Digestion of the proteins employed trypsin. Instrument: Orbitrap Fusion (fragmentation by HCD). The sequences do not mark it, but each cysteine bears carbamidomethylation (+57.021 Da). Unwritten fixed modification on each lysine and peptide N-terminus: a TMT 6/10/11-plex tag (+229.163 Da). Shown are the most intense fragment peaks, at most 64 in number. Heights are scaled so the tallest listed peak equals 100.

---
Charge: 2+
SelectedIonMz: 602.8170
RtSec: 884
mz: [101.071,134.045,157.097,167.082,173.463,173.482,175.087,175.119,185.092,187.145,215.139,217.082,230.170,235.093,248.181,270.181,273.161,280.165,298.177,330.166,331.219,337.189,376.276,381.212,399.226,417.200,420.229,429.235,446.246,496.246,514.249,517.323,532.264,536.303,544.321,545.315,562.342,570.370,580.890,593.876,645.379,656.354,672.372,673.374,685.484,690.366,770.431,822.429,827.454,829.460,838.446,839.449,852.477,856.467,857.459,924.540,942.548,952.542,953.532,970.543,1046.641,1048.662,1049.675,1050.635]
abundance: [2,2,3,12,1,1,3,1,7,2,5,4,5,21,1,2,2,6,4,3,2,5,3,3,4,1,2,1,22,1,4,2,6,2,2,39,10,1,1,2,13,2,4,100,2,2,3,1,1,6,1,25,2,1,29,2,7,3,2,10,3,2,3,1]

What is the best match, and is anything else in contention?
TDVQPSLTD [99%]

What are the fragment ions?
101.07 immonium Q
134.05 y1
157.10 internal PS-CO
167.08 internal PS-H2O
185.09 internal PS
187.15 internal LT-CO
215.14 internal LT
217.08 y2-H2O
230.17 intact tag
235.09 y2
280.17 internal PSL-H2O
298.18 internal PSL
330.17 y3-H2O
331.22 b1
399.23 internal PSLT
417.20 y4-H2O
446.25 b2
514.25 y5-H2O
517.32 a3
532.26 y5
545.32 b3
645.38 a4
673.37 b4
770.43 b5
829.46 a6
839.45 b6-H2O
857.46 b6
942.55 a7
970.54 b7

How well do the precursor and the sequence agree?
The error is +0.7 ppm, given a calculated m/z of 602.8166.

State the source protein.
Hydroxyproline-rich cell wall protein (CHLRE_16g693600v5, A0A2K3CSD7), residues 54 to 62.

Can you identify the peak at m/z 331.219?
That's b1 at m/z 331.219, in other words the first residue (T), charge 1+.